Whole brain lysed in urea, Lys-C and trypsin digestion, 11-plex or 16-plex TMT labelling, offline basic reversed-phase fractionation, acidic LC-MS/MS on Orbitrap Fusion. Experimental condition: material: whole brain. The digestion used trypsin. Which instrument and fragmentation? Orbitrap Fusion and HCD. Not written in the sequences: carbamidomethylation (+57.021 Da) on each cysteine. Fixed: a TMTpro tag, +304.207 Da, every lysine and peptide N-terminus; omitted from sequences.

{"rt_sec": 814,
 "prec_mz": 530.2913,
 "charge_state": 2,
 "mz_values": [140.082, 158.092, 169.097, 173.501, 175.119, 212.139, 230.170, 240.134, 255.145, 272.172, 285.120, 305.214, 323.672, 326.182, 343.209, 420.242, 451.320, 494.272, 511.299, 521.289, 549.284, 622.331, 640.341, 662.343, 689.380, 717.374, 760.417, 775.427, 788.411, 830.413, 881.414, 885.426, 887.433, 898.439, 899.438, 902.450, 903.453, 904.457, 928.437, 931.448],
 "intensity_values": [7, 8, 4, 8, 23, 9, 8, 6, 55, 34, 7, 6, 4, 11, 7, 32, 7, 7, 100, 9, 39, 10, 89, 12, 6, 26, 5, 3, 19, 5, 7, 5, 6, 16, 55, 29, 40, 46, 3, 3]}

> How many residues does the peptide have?
Residue count: 7.

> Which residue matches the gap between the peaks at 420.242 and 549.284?
Gap of 129.042 observed, consistent with residue mass 129.043 for glutamate (E).

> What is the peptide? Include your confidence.
DEPAAPR - near certain

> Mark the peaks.
y5 = 511.299 | y6 = 640.341 | y2-NH3 = 255.145 | b2 = 549.284 | y2 = 272.172 | b1 = 420.242 | b4 = 717.374 | y1 = 175.119 | b5 = 788.411 | y3-NH3 = 326.182 | y6-H2O = 622.331 | precursor-H2O 2+ = 521.289 | y1-NH3 = 158.092 | y3 = 343.209 | y5-NH3 = 494.272 | a4 = 689.380 | int PAA = 240.134 | intact tag = 305.214 | a5 = 760.417 | int PA = 169.097

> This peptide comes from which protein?
PDZ and LIM domain protein 3 (Pdlim3, Q66HS7), residues 241 to 247.

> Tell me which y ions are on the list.
y1, y2, y3, y5 and y6.

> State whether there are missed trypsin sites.
No.